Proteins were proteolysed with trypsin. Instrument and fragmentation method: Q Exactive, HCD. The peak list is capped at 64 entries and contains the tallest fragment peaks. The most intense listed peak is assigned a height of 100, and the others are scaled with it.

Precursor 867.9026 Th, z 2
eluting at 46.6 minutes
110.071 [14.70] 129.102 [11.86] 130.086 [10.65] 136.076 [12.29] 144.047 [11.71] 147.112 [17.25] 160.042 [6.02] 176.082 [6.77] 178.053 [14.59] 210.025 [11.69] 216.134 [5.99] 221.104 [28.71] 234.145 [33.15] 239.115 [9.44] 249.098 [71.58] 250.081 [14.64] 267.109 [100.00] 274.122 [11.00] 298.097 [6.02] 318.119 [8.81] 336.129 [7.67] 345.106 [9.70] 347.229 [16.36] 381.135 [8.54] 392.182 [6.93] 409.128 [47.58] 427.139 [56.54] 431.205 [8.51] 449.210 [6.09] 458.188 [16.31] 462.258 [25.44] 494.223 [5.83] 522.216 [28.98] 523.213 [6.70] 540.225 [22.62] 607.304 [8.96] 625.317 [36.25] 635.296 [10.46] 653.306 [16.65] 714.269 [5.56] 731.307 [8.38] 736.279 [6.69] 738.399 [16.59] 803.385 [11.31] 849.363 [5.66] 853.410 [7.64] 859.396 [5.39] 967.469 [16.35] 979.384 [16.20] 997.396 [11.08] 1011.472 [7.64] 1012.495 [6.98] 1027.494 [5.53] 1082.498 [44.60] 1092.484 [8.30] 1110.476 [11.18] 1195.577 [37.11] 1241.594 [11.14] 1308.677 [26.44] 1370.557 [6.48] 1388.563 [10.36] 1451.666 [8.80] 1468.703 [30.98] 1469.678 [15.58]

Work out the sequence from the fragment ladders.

The precursor sits at m/z 867.9026 with charge 2+, so the neutral mass is 1733.791 Da.

Beginning at water plus a proton (19.018), read the y ions from the C-terminus:
y1 147.112: +128.094 = K
y2 234.145: +87.033 = S
y3 347.229: +113.084 = L/I
y4 462.258: +115.029 = D
y5 625.317: +163.059 = Y
y6 738.399: +113.082 = L/I
y8 967.469: +229.070 = a gap consistent with D + N
y9 1082.498: +115.029 = D
y10 1195.577: +113.079 = L/I
y11 1308.677: +113.100 = L/I
y12 1468.703: +160.026 = C(+57.02)
The gap from the last y ion to the whole peptide (MH+) is 266.09, which corresponds to a gap consistent with E + H

b series, N-terminal residue first, counted from a proton (1.007):
b2 267.109: +266.102 = a gap consistent with E + H
b3 427.139: +160.030 = C(+57.02)
b4 540.225: +113.086 = L/I
b5 653.306: +113.081 = L/I
b? 997.396: +344.090 = residues left unassigned
b? 1110.476: +113.080 = L/I
b? 1388.563: +278.087 = a gap consistent with D + Y, or M + M(+15.99)
Gap between the last b ion and the whole peptide (MH+, less water): 328.22 = residues left unassigned

What the steps support is [gap 266.102]C(+57.02)LLD[gap 229.070]LYDLSK; they leave the rest open. Read L as L or I.

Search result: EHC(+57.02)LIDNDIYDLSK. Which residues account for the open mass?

266.102 Da is EH, whose residues add up to 266.102.
229.070 Da is ND, whose residues add up to 229.070.
Peptide mass: 1733.793 Da (calculated).

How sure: almost certain, 99%
Peak labels: 110.071 -> imm(H); 129.102 -> y_1-H2O; 130.086 -> y_1-NH3; 136.076 -> imm(Y); 147.112 -> y_1; 216.134 -> y_2-H2O; 234.145 -> y_2; 239.115 -> a_2; 249.098 -> b_2-H2O; 267.109 -> b_2; 274.122 -> internal C(+57.02)L; 298.097 -> internal HC(+57.02); 345.106 -> internal DND; 347.229 -> y_3; 392.182 -> internal DIY; 409.128 -> b_3-H2O; 427.139 -> b_3; 458.188 -> internal IDND; 462.258 -> y_4; 522.216 -> b_4-H2O; 540.225 -> b_4; 607.304 -> y_5-H2O; 625.317 -> y_5; 635.296 -> b_5-H2O; 653.306 -> b_5; 738.399 -> y_6; 803.385 -> y_13++; 859.396 -> prec-NH3++; 967.469 -> y_8; 979.384 -> b_8-H2O; 997.396 -> b_8; 1082.498 -> y_9; 1092.484 -> b_9-H2O; 1110.476 -> b_9; 1195.577 -> y_10; 1308.677 -> y_11; 1370.557 -> b_11-H2O; 1388.563 -> b_11; 1451.666 -> y_12-NH3; 1468.703 -> y_12